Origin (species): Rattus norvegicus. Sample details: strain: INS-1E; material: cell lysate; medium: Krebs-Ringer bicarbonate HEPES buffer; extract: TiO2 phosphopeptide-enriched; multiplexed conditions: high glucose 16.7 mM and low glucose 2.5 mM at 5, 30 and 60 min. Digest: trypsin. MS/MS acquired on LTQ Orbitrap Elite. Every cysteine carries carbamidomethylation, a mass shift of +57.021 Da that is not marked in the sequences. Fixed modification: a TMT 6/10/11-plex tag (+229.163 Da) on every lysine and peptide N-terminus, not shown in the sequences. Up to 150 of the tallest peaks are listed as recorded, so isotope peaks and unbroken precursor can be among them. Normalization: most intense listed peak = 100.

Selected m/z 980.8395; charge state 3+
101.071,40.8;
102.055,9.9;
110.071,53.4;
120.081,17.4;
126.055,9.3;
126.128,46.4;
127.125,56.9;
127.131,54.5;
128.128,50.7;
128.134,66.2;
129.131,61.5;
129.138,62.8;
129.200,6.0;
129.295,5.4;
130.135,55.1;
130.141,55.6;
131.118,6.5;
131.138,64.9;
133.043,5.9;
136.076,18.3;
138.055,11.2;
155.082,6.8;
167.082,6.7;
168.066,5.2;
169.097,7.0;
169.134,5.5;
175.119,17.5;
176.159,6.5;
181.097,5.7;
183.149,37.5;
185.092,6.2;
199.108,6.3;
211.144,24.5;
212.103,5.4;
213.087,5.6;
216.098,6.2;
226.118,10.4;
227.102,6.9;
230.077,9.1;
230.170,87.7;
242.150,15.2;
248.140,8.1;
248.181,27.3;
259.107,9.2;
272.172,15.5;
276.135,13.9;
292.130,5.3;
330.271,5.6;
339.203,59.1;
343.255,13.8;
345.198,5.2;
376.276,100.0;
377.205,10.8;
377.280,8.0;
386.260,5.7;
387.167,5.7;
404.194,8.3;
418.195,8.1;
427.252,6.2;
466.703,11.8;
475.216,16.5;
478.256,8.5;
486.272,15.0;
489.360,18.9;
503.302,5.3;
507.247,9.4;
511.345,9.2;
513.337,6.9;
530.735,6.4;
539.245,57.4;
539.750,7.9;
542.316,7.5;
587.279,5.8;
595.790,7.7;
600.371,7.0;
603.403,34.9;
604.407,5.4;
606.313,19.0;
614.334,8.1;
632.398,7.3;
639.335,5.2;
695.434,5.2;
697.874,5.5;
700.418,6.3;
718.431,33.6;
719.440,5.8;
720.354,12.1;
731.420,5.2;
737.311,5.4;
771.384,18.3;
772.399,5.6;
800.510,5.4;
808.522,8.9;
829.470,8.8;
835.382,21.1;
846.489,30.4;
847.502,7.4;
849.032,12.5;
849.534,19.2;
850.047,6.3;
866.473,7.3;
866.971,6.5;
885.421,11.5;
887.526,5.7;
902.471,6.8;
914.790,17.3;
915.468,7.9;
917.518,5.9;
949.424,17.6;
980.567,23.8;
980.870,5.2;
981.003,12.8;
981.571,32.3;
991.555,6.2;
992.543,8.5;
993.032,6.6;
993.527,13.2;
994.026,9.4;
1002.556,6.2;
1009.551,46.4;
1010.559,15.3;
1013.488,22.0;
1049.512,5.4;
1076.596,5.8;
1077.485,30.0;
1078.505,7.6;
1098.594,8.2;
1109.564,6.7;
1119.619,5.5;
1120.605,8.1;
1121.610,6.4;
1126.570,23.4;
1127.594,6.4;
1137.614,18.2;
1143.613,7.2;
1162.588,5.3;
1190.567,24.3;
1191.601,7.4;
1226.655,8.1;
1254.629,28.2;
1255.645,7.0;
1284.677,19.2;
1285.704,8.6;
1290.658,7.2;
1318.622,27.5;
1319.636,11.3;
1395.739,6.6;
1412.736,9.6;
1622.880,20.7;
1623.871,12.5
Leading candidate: M[Oxidation]TQNDNQLQPIQFQYQDNIK
Assignment confidence: secure
Not ruled out: none
Formula: C122[13C]8H204N32[15N]2O41S
Calculated monoisotopic mass: 2939.4853 Da
Mass error: +3.9 ppm
Backbone bonds with an ion: 18 of 19
Taxon: Rattus norvegicus
Annotated peaks: [(101.071, "immonium Q"), (120.081, "immonium F"), (126.128, "tag reporter"), (127.125, "tag reporter"), (127.131, "tag reporter"), (128.128, "tag reporter"), (128.134, "tag reporter"), (129.131, "tag reporter"), (129.138, "tag reporter"), (130.135, "tag reporter"), (130.141, "tag reporter"), (131.138, "tag reporter"), (136.076, "immonium Y"), (230.170, "whole tag"), (339.203, "int(LQP)"), (376.276, "y1"), (377.205, "b1"), (377.280, "y1 M+1"), (404.194, "int(QFQ)"), (478.256, "b2"), (486.272, "int(PIQF)"), (489.360, "y2"), (542.316, "b3-CH4SO"), (603.403, "y3"), (604.407, "y3 M+1"), (606.313, "b3"), (614.334, "int(PIQFQ)"), (697.874, "y9-H2O++"), (700.418, "y4-H2O"), (718.431, "y4"), (719.440, "y4 M+1"), (720.354, "b4"), (771.384, "b5-CH4SO"), (829.470, "y5-NH3"), (835.382, "b5"), (846.489, "y5"), (885.421, "b6-CH4SO"), (949.424, "b6"), (1009.551, "y6"), (1010.559, "y6 M+1"), (1013.488, "b7-CH4SO"), (1077.485, "b7"), (1126.570, "b8-CH4SO"), (1137.614, "y7"), (1190.567, "b8"), (1254.629, "b9-CH4SO"), (1284.677, "y8"), (1318.622, "b9"), (1319.636, "b9 M+1"), (1412.736, "y9"), (1622.880, "y11"), (1623.871, "y11 M+1")]